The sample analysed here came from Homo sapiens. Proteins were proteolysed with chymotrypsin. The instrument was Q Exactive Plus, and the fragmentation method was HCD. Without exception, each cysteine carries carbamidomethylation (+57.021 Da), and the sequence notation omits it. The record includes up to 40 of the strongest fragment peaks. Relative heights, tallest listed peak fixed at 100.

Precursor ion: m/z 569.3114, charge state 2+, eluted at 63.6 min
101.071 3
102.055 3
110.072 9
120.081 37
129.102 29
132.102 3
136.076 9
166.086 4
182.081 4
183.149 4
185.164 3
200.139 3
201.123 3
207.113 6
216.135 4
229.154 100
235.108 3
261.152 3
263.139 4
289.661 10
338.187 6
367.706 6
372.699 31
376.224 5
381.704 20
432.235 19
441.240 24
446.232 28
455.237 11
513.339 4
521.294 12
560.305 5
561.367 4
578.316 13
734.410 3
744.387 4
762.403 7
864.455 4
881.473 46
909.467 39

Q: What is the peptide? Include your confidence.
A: {"RLGGHGPSFPL": "secure, 99%"}

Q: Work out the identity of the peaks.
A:
| m/z | ion |
|---|---|
| 110.072 | immonium H |
| 120.081 | immonium F |
| 132.102 | y1 |
| 207.113 | internal SF-CO |
| 229.154 | y2 |
| 235.108 | internal SF |
| 261.152 | b5++ |
| 289.661 | b6++ |
| 338.187 | b7++ |
| 372.699 | b8-H2O++ |
| 376.224 | y3 |
| 381.704 | b8++ |
| 446.232 | b9-H2O++ |
| 455.237 | b9++ |
| 521.294 | b5 |
| 560.305 | y5 |
| 578.316 | b6 |
| 734.410 | a8 |
| 744.387 | b8-H2O |
| 762.403 | b8 |
| 881.473 | a9 |
| 909.467 | b9 |

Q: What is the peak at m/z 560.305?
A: m/z 560.305 represents y5, namely the last 5 residues (PSFPL), charge 1+.

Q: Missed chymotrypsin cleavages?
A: Missed cleavages: 1; C-terminal to L2.